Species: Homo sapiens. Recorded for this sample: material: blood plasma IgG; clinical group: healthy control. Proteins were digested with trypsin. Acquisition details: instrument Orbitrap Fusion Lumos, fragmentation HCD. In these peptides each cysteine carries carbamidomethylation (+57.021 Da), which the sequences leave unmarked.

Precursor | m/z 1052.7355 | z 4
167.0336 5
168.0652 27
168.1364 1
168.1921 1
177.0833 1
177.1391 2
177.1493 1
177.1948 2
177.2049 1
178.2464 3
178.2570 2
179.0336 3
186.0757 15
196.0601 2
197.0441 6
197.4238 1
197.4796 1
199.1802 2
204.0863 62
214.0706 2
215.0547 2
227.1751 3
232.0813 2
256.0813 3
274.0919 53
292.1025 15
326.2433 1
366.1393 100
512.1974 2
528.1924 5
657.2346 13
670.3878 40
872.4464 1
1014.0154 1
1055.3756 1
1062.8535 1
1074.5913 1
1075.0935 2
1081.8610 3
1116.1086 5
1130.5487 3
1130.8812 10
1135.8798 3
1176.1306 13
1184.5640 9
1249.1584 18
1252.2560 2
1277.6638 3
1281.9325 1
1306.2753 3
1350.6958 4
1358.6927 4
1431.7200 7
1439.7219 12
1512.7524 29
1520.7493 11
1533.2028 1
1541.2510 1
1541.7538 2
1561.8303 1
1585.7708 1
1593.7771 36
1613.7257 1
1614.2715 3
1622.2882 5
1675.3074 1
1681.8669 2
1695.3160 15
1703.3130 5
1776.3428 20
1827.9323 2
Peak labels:
- y6, 670.39
- y8, 872.45
- b2, 227.18
- b3, 326.24
- a2, 199.18
- ox HexNAc-2H2O, 168.07
- ox HexNAc-H2O, 186.08
- ox HexNAc, 204.09
- ox NeuAc-H2O, 274.09
- ox NeuAc, 292.10
- ox HexHexNAc, 366.14
- ox HexHexNAcFuc, 512.20
- ox Hex2HexNAc, 528.19
- ox HexHexNAcNeuAc, 657.23
- Y0++, 1074.59
- Y1++, 1176.13
- Y1+Fuc++, 1249.16
- Y2++, 1277.66
- Y2+Fuc++, 1350.70
- Y3++, 1358.69
- Y4++, 1439.72
- Y5++, 1520.75
- Y0++ isotope, 1075.09
Candidates:
1. IIVPLNNREN[Glycan:HexNAc4Hex5Fuc1NeuAc1]ISDPTSPLR (probable, 90%)
Modified residues: an N-glycan of composition HexNAc4Hex5Fuc1NeuAc1 on N10
Precursor mass error: +1.9 ppm
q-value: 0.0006
From protein: Immunoglobulin J chain (JCHAIN, P01591)
Residues: 62-80
Organism: Homo sapiens